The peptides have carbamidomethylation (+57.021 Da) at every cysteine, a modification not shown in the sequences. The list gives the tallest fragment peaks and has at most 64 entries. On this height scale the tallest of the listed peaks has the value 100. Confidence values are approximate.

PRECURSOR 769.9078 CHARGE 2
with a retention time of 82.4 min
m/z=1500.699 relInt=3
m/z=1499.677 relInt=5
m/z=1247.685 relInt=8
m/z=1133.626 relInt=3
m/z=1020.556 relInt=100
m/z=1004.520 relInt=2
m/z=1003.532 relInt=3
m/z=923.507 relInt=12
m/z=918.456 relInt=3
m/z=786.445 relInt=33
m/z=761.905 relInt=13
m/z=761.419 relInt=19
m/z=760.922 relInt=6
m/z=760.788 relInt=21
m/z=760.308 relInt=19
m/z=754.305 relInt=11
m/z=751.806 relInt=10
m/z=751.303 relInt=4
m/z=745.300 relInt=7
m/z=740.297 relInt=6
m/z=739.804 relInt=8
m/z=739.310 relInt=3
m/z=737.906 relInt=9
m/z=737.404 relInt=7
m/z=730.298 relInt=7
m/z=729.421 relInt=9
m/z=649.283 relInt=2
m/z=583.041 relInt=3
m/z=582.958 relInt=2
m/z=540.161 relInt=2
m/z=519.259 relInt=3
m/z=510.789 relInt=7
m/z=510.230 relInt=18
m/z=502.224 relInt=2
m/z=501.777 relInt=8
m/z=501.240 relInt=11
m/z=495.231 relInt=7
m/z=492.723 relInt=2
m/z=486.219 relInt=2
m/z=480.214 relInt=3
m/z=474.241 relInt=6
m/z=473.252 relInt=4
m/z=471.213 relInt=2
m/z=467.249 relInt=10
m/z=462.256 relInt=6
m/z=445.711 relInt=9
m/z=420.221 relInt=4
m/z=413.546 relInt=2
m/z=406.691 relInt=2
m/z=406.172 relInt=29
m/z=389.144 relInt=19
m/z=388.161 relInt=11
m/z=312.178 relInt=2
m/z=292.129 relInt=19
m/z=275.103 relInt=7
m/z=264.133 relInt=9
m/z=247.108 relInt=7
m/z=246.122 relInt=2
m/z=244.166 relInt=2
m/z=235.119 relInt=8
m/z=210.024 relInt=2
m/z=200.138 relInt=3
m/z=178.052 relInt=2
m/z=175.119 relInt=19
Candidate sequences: {"QYNIPHGPIVGSTR": "99%"}
Modifications: none
Formula: C68H107N21O20
Theoretical neutral mass: 1537.8001 Da
Mass error: +0.6 ppm
Share of listed intensity explained: 56%
Cleavages seen: 8 of 13
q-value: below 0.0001
Protein match: Emerin (Emd, O08579)
Precursor neutral mass: 1537.801 Da
Explained peaks:
mz,ion
1020.556,y10
786.445,y8
406.172,b3
292.129,b2
389.144,b3-NH3
175.119,y1
923.507,y9
388.161,b3-H2O
501.240,b4-H2O
264.133,a2
729.421,y7
445.711,b8-NH3^2
235.119,internal PH
501.777,y10-H2O^2
1247.685,y12
275.103,b2-NH3
462.256,y9^2
420.221,y4
519.259,b4
1003.532,y10-NH3
502.224,b4-NH3

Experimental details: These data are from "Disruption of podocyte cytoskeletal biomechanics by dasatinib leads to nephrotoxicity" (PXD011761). The sample under study is from Mus musculus. Experimental condition: strain: conditionally immortalized mouse podocyte line; material: differentiated podocytes (cultured cells); treatment: dasatinib; dose: 2 µM; time: 1 h treatment; extract: phosphotyrosine immunoprecipitation, in-gel trypsin digest. The digestion used trypsin. Acquired on Q Exactive.